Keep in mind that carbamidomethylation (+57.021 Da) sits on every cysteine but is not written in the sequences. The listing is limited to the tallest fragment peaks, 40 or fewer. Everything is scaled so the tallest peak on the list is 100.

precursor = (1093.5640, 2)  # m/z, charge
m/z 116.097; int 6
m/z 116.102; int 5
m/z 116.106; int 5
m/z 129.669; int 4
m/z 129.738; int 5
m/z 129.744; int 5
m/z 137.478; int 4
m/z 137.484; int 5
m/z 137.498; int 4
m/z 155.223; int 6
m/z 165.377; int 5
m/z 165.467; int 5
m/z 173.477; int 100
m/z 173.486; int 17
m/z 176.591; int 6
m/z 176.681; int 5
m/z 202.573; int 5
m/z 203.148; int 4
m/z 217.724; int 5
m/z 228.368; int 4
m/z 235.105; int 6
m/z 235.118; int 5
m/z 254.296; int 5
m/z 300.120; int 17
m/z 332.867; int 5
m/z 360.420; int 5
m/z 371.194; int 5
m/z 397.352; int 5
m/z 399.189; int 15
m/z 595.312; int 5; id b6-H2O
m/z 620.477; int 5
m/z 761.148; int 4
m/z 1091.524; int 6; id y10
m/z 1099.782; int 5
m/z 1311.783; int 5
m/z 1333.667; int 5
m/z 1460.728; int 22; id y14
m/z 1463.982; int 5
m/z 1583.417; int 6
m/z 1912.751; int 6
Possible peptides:
* LTPSDVIGAIQEQNAQFAAGR, probability 60%
* something unlisted, probability 40%

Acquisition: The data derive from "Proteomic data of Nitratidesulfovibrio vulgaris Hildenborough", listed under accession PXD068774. The sample derives from Nitratidesulfovibrio vulgaris str. Hildenborough. Sample details: strain: Hildenborough DSM 644; material: whole cell pellet; treatment: no sulfamethoxazole; dose: 0 µM; medium: hydrogen, acetate, sulfate; time: day 31, late stationary phase; extract: tryptic digest of crude extract. The proteins underwent trypsin digestion. Fragmentation was carried out by HCD, with Orbitrap Fusion as the instrument.